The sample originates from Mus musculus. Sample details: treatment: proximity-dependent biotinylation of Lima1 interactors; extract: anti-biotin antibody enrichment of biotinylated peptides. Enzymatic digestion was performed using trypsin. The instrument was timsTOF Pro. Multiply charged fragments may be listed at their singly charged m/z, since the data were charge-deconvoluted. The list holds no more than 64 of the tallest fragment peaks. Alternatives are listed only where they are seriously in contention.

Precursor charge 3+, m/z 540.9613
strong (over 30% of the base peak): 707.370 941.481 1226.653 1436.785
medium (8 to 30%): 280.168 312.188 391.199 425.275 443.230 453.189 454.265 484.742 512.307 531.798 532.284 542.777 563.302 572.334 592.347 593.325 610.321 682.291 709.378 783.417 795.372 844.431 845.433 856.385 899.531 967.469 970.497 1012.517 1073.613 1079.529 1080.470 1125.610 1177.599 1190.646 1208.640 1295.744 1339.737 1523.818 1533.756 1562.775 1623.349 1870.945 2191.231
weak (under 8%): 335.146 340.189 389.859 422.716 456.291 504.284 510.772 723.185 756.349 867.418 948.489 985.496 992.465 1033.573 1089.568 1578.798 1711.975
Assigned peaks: 312.19 -> internal PLT; 422.72 -> y7^2+; 425.28 -> internal PLTL; 563.30 -> y10^2+; 592.35 -> y5; 682.29 -> internal PHDFAN; 707.37 -> y6; 844.43 -> y7; 941.48 -> y8; 1012.52 -> y9; 1125.61 -> y10; 1208.64 -> y11-18; 1226.65 -> y11; 1339.74 -> y12; 1436.79 -> y13; 1523.82 -> y14
Best match: PSPLTLAPHDFANIK [99%]
Modified residues: none | Monoisotopic mass: 1619.8671 Da | Precursor mass error: -3.1 ppm | Intensity explained: 49% | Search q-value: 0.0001 | Protein match: Coatomer subunit beta (Copb1, Q9JIF7) | Residues: 772-786 | Order not fixed by the main ion series: F11-K15